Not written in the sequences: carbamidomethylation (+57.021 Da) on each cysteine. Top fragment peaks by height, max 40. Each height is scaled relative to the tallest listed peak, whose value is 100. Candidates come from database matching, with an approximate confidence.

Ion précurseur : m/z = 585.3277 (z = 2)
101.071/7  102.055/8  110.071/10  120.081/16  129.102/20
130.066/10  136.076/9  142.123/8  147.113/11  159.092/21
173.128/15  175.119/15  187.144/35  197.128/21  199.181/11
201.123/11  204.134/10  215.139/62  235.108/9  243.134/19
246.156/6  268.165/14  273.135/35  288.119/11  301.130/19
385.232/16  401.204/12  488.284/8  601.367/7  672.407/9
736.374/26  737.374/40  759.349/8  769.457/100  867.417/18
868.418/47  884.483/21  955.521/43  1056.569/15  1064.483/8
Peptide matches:
  LTADPALLEAR (confident)
Mods: none
Formula: C51H88N14O17
Error: -3.7 ppm
Cleavages seen: 9 of 10
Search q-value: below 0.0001
Neutral mass: 1168.641 Da
Order not shown by the fragments: L8-E9
Assigned peaks:
y7	769.457
b2	215.139
y9	955.521
a2	187.144
y8	884.483
b2-H2O	197.128
internal-LE	243.134
y7(2+)	385.232
y10	1056.569
y1	175.119
b3-H2O	268.165
b4	401.204
internal-TAD	288.119
y6	672.407
y4	488.284
imm E	102.055
y5	601.367
y2	246.156

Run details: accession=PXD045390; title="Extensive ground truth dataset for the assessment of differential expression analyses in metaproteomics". Protein cleavage by trypsin. Fragmentation was carried out by HCD, with Orbitrap Exploris 480 as the instrument.